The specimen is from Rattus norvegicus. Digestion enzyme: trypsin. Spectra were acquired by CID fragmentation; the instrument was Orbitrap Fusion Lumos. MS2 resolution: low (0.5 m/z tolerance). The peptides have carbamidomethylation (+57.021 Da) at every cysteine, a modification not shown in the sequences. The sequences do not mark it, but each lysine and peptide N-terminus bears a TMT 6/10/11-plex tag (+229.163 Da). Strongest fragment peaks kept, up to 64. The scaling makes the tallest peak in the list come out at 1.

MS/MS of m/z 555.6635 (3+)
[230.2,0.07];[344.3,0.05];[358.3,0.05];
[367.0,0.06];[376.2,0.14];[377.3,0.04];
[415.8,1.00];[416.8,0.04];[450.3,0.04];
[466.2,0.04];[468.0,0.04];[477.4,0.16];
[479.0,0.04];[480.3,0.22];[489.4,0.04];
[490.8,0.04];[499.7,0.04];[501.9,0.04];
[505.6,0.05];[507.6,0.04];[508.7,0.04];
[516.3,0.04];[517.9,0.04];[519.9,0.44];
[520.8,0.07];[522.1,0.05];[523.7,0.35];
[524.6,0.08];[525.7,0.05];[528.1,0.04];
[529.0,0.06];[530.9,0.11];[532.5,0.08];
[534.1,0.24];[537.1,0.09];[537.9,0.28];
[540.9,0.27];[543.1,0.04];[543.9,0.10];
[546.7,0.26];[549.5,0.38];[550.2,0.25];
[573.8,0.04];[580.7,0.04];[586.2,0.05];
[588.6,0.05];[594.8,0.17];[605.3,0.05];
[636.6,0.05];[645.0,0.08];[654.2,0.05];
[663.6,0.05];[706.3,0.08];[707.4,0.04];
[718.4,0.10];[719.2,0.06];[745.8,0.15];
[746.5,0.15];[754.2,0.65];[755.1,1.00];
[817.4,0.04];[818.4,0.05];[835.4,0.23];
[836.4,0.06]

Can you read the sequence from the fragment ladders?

The uncharged mass of the precursor at m/z 555.6635 (3+) is 1663.969 Da.

Start at 19.018 (water plus a proton) and follow the y series from the C-terminus:
y1 376.2: +357.2 = K(+229.16)
y2 477.4: +101.2 = T
y3 605.3: +127.9 = Q
y4 706.3: +101.0 = T
y5 835.4: +129.1 = E
From: last y ion; to: whole peptide (MH+); difference: 829.6 = an unread stretch

Combined: [829.6 Da]ETQTK. These steps give only the mass of each gap.

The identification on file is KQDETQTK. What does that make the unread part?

The gap of 829.6 is [TMT6plex]-K[TMT6plex]QD, calculated 829.506.
The whole peptide comes to 1663.971 Da, against 1663.969 measured.

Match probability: 99%
Marked peaks: y1+ 376.2, y1+ M+1 377.3, b3++ 415.8, y2+ 477.4, b4++ 480.3, b5++ or y7-H2O++ 530.9, p-H2O+++ 549.5, b6++ 594.8, y3+ 605.3, y4+ 706.3, y4+ M+1 707.4, y5+ 835.4, y5+ M+1 836.4